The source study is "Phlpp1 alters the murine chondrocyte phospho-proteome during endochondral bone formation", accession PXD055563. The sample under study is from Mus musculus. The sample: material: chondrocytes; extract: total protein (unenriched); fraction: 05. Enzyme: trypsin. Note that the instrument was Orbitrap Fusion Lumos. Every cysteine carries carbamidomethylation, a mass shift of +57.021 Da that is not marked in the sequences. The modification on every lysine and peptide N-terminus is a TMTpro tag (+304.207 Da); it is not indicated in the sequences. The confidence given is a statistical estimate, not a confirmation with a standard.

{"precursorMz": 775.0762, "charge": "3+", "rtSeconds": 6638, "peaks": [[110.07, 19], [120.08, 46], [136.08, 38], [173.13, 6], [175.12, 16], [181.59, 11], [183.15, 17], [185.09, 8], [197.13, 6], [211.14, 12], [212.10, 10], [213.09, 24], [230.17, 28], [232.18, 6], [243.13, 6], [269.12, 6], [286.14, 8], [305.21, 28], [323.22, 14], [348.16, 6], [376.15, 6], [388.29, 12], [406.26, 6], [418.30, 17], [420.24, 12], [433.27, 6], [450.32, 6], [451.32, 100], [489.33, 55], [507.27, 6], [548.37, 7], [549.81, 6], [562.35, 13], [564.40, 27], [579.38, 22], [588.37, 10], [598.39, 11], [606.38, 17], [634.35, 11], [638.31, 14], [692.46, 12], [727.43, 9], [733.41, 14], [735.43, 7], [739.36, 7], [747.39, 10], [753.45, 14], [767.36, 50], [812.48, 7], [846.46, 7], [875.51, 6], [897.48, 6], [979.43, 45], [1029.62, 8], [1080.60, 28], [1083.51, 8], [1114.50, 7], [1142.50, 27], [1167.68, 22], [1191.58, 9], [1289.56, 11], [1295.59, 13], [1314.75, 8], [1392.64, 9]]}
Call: DSMEPDYFQTLLQK 0.99
PTMs: only the fixed ones
Chemical formula: C92[13C]14H165N19[15N]4O32S
Theoretical neutral mass: 2322.2063 Da
Mass error: +0.2 ppm
Backbone bonds with an ion: 10 of 13
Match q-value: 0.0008
Taxon: Mus musculus
Fragment assignments:
120.08,immonium F
136.08,immonium Y
305.21,whole tag
376.15,internal PDY
420.24,b1
451.32,y1
507.27,b2
562.35,y2-NH3
579.38,y2
638.31,b3
692.46,y3
739.36,a4
767.36,b4
979.43,b6
1114.50,a7
1142.50,b7
1289.56,b8